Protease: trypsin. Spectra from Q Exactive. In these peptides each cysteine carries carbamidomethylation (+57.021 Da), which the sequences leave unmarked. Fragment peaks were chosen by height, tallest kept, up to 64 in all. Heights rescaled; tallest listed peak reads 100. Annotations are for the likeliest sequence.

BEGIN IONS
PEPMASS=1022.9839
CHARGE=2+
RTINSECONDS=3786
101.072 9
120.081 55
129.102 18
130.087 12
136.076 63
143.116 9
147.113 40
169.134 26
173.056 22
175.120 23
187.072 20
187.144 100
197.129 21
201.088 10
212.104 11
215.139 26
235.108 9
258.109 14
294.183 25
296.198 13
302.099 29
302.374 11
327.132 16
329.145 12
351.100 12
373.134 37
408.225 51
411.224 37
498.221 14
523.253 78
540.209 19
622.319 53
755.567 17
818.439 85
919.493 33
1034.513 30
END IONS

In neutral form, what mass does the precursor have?
By the relation M = (m/z − 1.00728) × 2, M is 2043.953 Da.

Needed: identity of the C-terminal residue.
It is lysine (K).

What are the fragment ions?
a2: 187.14
y7: 818.44
y4: 523.25
immonium Y: 136.08
immonium F: 120.08
y5: 622.32
y3: 408.23
y1: 147.11
PVVD internal: 411.22
DGEA internal: 373.13
y8: 919.49
y9: 1034.51
DGE internal: 302.10
b2: 215.14
y2: 294.18
DG internal: 173.06
b2-H2O: 197.13
GE internal: 187.07
YNFD internal: 540.21
y1-H2O: 129.10
GEA internal: 258.11
b5-H2O: 498.22
PVV internal: 296.20
VDN internal: 329.15
y1-NH3: 130.09
EA internal: 201.09
AY internal: 235.11

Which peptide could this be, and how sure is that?
TLDGEAYNFDTPVVDNFK - very high, 99%

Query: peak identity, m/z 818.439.
That peak, m/z 818.439, is y7: the last 7 residues (PVVDNFK), charge 1+.

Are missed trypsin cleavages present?
Zero missed sites.

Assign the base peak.
It is a2 at m/z 187.144: the first 2 residues (TL), charge 1+, minus CO.

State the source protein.
Endonuclease/exonuclease/phosphatase domain-containing protein (HMPREF9195_00879, A0AA87NV39, Treponema medium), residues 77 to 94.